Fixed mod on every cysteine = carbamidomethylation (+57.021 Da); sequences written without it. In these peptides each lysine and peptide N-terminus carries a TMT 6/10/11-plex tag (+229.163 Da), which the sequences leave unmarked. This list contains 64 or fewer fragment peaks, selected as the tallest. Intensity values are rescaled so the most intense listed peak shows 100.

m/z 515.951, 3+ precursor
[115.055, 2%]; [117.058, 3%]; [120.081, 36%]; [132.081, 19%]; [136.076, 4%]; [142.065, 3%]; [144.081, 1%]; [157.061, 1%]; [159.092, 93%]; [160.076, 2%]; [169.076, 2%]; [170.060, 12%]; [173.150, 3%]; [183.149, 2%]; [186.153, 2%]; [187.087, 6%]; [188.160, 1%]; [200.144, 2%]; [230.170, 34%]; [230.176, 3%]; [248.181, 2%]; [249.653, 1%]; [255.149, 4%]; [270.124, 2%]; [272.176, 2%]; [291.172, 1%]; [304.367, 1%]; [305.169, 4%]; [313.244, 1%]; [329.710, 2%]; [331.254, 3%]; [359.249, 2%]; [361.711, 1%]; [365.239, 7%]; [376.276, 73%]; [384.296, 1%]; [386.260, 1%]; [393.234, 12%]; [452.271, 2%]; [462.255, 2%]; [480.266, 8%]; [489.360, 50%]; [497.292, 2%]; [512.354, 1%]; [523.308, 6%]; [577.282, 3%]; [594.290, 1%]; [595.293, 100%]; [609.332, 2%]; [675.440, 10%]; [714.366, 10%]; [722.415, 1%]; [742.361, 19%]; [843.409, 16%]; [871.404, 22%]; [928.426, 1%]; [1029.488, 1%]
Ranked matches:
1. YSDFEWLK, 0.99
Modifications: only the fixed ones
Molecular formula: C69[13C]8H110N12[15N]2O19
Explained intensity: 83%
Identified fragments: 120.081 [immonium F], 136.076 [immonium Y], 159.092 [immonium W], 230.170 [whole tag], 329.710 [y3-NH3(2+)], 359.249 [y1-NH3], 365.239 [a1], 376.276 [y1], 393.234 [b1], 452.271 [a2], 462.255 [b2-H2O], 480.266 [b2], 489.360 [y2], 577.282 [b3-H2O], 595.293 [b3], 675.440 [y3], 714.366 [a4], 742.361 [b4], 843.409 [a5], 871.404 [b5]

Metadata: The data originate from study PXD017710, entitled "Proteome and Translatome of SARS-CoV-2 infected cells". The sample is from Homo sapiens. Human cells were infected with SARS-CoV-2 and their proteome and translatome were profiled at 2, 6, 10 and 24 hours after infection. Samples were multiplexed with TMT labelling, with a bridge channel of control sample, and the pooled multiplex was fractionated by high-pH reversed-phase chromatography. The enzyme used for digestion was trypsin. Setup: Q Exactive HF, HCD.